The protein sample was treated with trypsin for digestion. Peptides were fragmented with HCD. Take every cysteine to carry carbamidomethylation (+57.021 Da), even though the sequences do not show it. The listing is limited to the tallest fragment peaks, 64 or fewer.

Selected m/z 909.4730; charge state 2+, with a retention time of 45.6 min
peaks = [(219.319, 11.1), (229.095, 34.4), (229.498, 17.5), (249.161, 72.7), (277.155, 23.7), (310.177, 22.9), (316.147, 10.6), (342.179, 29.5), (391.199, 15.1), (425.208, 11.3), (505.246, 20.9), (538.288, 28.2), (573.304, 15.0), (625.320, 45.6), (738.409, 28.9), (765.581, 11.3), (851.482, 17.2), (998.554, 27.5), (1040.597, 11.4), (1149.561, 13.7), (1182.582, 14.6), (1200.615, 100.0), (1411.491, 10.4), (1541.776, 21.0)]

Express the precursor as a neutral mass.
From (m/z − 1.00728) × 2 we get 1816.931 Da.

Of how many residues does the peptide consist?
It has 15 residues.

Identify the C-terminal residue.
That is lysine (K).

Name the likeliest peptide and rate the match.
1) YLNNISDFLLSLDYK: near certain

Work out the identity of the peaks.
internal NN 229.095; a2+ 249.161; b2+ 277.155; y2+ 310.177; internal LNN 342.179; b3+ 391.199; y3+ 425.208; b4+ 505.246; y4+ 538.288; y5+ 625.320; y6+ 738.409; y7+ 851.482; y8+ 998.554; y10+ 1200.615; y13+ 1541.776

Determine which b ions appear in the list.
b2, b3 and b4.

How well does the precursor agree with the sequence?
+3.7 ppm, based on a calculated m/z of 909.4696.

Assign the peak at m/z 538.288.
The peak at m/z 538.288 is the ion y4+, which here means the last 4 residues (LDYK), charge 1+.